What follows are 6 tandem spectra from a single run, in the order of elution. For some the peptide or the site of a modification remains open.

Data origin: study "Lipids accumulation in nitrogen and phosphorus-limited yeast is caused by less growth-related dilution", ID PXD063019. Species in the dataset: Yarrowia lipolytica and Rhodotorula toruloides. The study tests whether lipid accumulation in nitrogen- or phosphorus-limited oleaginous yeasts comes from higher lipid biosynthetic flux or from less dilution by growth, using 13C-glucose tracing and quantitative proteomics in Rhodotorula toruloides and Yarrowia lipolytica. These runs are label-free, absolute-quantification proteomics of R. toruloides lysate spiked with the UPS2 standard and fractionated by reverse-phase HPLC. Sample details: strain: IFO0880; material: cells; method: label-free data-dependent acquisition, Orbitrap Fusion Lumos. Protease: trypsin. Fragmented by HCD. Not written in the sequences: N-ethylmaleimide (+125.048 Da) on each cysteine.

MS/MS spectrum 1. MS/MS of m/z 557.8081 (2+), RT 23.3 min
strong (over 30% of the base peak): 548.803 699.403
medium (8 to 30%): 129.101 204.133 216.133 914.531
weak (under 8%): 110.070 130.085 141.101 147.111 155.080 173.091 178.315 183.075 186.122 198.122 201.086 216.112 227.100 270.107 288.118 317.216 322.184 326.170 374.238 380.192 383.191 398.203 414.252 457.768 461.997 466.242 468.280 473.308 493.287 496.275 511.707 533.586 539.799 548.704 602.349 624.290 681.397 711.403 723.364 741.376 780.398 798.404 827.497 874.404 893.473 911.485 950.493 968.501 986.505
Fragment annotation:
m/z 147.111: y1 +K
m/z 204.133: y2 +G
m/z 317.216: y3 +L
m/z 374.238: y4 +G
m/z 473.308: y5 +V
m/z 602.349: y6 +E
m/z 699.403: y7 +P
m/z 827.497: y8 +K
m/z 414.252: y8^2
m/z 914.531: y9 +S
m/z 457.768: y9^2
m/z 493.287: y10^2 +A
m/z 201.086: b2 +EA
m/z 288.118: b3 +S
m/z 741.376: b7
m/z 798.404: b8 +G
m/z 911.485: b9 +L
m/z 968.501: b10 +G
m/z 129.101: y1-H2O
m/z 130.085: y1-NH3
m/z 186.122: y2-H2O
m/z 681.397: y7-H2O
m/z 183.075: b2-H2O
m/z 270.107: b3-H2O
m/z 398.203: b4-H2O
m/z 624.290: b6-H2O
m/z 723.364: b7-H2O
m/z 893.473: b9-H2O
m/z 950.493: b10-H2O
m/z 173.091: a2
m/z 548.803: p-H2O^2
m/z 198.122: internal SK-H2O
m/z 216.133: internal SK
m/z 227.100: internal PE
m/z 326.170: internal PEV
m/z 383.191: internal PEVG
m/z 496.275: internal PEVGL
Top candidate: EASKPEVGLGK
Estimated probability: 0.99
Matched intensity: 91%

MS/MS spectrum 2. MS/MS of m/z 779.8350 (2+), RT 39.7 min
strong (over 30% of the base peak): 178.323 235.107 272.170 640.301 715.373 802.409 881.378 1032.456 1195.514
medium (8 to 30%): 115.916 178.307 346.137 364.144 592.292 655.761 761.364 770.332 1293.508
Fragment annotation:
m/z 715.373: y7
m/z 802.409: y8 +S
m/z 1032.456: y10 +DD
m/z 1195.514: y11 +Y
m/z 364.144: b3 +DFT
m/z 346.137: b3-H2O
m/z 235.107: a2
Top candidate: DFTYDDSPPATSSR
Estimated probability: 0.90
Matched intensity: 45% | From protein: BY PROTMAP: gi|472585715|gb|EMS23266.1| zinc finger, C2H2-type transcription factor [Rhodosporidium toruloides NP11] gi|647400597|emb|CDR46214.1| RHTO0S12e01662g1_1 [Rhodosporidium toruloides] (FGENESH: predicted gene_14.217, A0A0K3CU97)

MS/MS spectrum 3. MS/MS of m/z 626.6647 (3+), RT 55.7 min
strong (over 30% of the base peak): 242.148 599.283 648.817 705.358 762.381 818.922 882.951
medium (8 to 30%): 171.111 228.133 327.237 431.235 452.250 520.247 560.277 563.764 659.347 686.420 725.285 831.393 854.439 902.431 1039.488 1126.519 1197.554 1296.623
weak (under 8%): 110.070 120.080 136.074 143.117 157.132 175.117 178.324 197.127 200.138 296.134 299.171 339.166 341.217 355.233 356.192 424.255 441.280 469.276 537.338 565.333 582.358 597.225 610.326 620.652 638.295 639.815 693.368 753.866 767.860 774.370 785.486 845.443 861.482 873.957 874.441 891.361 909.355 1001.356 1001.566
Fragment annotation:
m/z 175.117: y1 +R
m/z 431.235: y5
m/z 560.277: y6 +E
m/z 659.347: y7 +V
m/z 774.370: y8 +D
m/z 831.393: y9 +G
m/z 902.431: y10 +A
m/z 1039.488: y11 +H
m/z 520.247: y11^2
m/z 1126.519: y12 +S
m/z 563.764: y12^2
m/z 1197.554: y13 +A
m/z 599.283: y13^2
m/z 1296.623: y14 +V
m/z 648.817: y14^2
m/z 705.358: y15^2 +I
m/z 762.381: y16^2 +N
m/z 818.922: y17^2 +L
m/z 854.439: y18^2 +A
m/z 882.951: y19^2 +G
m/z 171.111: b2 +IG
m/z 242.148: b3 +A
m/z 355.233: b4 +L
m/z 469.276: b5 +N
m/z 582.358: b6 +I
m/z 610.326: b13^2
m/z 639.815: y14-H2O^2
m/z 753.866: y16-NH3^2
m/z 874.441: y19-NH3^2
m/z 452.250: b5-NH3
m/z 565.333: b6-NH3
m/z 143.117: a2
m/z 327.237: a4
m/z 441.280: a5
m/z 200.138: internal LN-CO
m/z 228.133: internal LN
m/z 296.134: internal ASH
m/z 299.171: internal ALN
m/z 341.217: internal LNI
m/z 356.192: internal GALN
m/z 110.070: immonium H
Top candidate: IGALNIVASHAGDVEGGAAR
Estimated probability: 0.99
Matched intensity: 88%

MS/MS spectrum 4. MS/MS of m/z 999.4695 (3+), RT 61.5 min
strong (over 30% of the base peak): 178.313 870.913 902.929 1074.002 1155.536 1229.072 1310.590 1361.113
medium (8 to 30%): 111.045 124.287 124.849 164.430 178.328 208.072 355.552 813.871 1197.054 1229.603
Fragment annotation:
m/z 902.929: y17^2
m/z 1074.002: y20^2 +NEV
m/z 1155.536: y21^2 +Y
m/z 1229.072: y22^2 +F
m/z 1310.590: y23^2 +Y
m/z 1361.113: y24^2 +T
Top candidate: FQTYFYNEVPAGQNVGM[Oxidation]YSRPVEGAR
Estimated probability: 0.60

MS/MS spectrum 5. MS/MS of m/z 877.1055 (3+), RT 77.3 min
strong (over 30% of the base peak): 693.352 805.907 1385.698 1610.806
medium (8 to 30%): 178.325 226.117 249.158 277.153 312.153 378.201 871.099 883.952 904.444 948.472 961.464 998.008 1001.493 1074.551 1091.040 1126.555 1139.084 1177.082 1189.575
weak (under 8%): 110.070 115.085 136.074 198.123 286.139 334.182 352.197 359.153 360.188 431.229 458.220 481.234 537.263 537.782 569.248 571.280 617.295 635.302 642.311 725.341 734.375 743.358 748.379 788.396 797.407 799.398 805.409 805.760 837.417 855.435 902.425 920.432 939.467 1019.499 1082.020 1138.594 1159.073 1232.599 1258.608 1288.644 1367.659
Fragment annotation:
m/z 904.444: y8
m/z 961.464: y9 +G
m/z 481.234: y9^2
m/z 1074.551: y10 +L
m/z 537.782: y10^2
m/z 1189.575: y11 +D
m/z 1288.644: y12 +V
m/z 1385.698: y13 +P
m/z 693.352: y13^2
m/z 1610.806: y15 +PQ
m/z 805.907: y15^2
m/z 855.435: y16^2 +V
m/z 883.952: y17^2 +G
m/z 948.472: y18^2 +E
m/z 998.008: y19^2 +V
m/z 1091.040: y21^2 +GE
m/z 1126.555: y22^2 +A
m/z 1177.082: y23^2 +T
m/z 1258.608: y24^2 +Y
m/z 277.153: b2 +IY
m/z 378.201: b3 +T
m/z 635.302: b6 +AGE
m/z 734.375: b7 +V
m/z 920.432: b9 +EG
m/z 1019.499: b10 +V
m/z 743.358: y6-NH3
m/z 748.379: y14-H2O^2
m/z 939.467: y18-H2O^2
m/z 360.188: b3-H2O
m/z 431.229: b4-H2O
m/z 617.295: b6-H2O
m/z 902.425: b9-H2O
m/z 1001.493: b10-H2O
m/z 249.158: a2
m/z 871.099: p-H2O^3
m/z 198.123: internal PQ-CO
m/z 226.117: internal PQ
m/z 286.139: internal GEV
m/z 312.153: internal PVD
m/z 359.153: internal TAGE
m/z 537.263: internal PQPVD
m/z 110.070: immonium H
m/z 136.074: immonium Y
Top candidate: IYTAGEVEGVPQPVDLGGSMIHGFR
Estimated probability: 0.99
Matched intensity: 86%

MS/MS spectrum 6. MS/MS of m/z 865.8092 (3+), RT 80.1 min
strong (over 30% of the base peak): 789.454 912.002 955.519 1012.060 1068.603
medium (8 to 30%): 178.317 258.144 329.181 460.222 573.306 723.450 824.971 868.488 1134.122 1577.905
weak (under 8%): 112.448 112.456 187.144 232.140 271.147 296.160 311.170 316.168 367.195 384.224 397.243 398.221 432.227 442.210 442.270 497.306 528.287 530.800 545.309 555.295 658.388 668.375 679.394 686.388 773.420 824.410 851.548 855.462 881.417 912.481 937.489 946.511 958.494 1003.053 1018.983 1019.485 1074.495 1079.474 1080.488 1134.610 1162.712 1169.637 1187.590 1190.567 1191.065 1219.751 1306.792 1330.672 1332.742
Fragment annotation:
m/z 232.140: y2 +GR
m/z 723.450: y7
m/z 851.548: y8 +K
m/z 1219.751: y12
m/z 1306.792: y13 +S
m/z 1577.905: y16 +PSS
m/z 789.454: y16^2
m/z 824.971: y17^2 +A
m/z 868.488: y18^2 +S
m/z 912.002: y19^2 +S
m/z 955.519: y20^2 +S
m/z 1012.060: y21^2 +I
m/z 1068.603: y22^2 +I
m/z 1134.122: y23^2 +M
m/z 1169.637: y24^2 +A
m/z 258.144: b3 +SGL
m/z 329.181: b4 +A
m/z 460.222: b5 +M
m/z 573.306: b6 +I
m/z 686.388: b7 +I
m/z 773.420: b8 +S
m/z 946.511: y20-H2O^2
m/z 1003.053: y21-H2O^2
m/z 311.170: b4-H2O
m/z 442.210: b5-H2O
m/z 555.295: b6-H2O
m/z 668.375: b7-H2O
m/z 432.227: a5
m/z 545.309: a6
m/z 316.168: internal LAM
Top candidate: SGLAMIISSSAPSSSGPTLKPPLAIGR
Estimated probability: 0.99
Matched intensity: 84% | From protein: Uncharacterized protein (FGENESH: predicted gene_3.502, A0A0K3CCB0)